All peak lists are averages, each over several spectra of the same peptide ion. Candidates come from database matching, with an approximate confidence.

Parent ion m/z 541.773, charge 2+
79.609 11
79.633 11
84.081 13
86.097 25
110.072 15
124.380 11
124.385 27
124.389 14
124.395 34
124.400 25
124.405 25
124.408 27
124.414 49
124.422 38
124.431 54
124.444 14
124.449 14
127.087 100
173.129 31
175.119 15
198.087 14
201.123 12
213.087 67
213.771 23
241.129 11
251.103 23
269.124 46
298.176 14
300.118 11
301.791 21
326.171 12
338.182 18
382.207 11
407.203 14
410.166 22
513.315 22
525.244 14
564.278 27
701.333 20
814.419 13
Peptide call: [Carbamidomethyl]-PNIHPEYR
Confidence: confident
Mods: carbamidomethylation on the N-terminus | Elemental formula: C48H71N15O14 | Explained intensity: 31% | Bond coverage: 5 of 7 | Protein: Large ribosomal subunit protein bL31B (ykgM, P0A7N1) | Location: 3-10
Peaks accounted for: 175.12 y1; 338.18 y2; 564.28 y4; 701.33 y5; 814.42 y6; 269.12 b2; 382.21 b3; 127.09 a1; 241.13 a2; 86.10 immonium L/I; 110.07 immonium H

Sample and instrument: Sample species: Escherichia coli. Precursor fragmentation: HCD.